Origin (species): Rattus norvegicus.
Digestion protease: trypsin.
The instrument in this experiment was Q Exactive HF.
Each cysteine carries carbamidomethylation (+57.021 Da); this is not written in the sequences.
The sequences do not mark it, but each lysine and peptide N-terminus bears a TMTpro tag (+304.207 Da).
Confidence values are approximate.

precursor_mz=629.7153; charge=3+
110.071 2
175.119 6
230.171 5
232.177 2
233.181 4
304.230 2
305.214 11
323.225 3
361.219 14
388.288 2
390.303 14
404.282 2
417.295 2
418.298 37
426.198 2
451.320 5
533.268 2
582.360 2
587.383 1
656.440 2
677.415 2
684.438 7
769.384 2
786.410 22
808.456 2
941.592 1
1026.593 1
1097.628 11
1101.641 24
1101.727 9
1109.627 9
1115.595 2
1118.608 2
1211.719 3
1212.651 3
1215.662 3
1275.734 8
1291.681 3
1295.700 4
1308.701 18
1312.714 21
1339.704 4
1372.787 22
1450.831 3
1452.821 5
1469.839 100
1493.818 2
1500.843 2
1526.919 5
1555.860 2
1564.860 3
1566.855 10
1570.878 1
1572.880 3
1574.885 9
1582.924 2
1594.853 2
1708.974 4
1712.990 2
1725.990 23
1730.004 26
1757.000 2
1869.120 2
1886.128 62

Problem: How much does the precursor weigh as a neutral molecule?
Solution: 1886.124 Da, found by subtracting 1.00728 from the m/z and multiplying the difference by 3.

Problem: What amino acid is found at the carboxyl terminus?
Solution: Arginine, R.

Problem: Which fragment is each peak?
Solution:
mz,ion
175.119,y1
305.214,whole tag
361.219,y3
390.303,a1
418.298,b1
426.198,PGVGD internal
533.268,y5
587.383,PGK internal
684.438,PPGK internal
769.384,y8-NH3
786.410,y8
1101.727,b5
1275.734,y10
1372.787,y11
1452.821,y12-NH3
1469.839,y12
1526.919,b10

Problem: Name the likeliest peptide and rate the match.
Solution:
  LPPGKPGVGDVSR | 99%

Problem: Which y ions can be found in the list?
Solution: y1, y3, y5, y8, y10, y11 and y12.

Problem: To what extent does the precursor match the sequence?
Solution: m/z calculated: 629.7151. Resulting error: +0.3 ppm.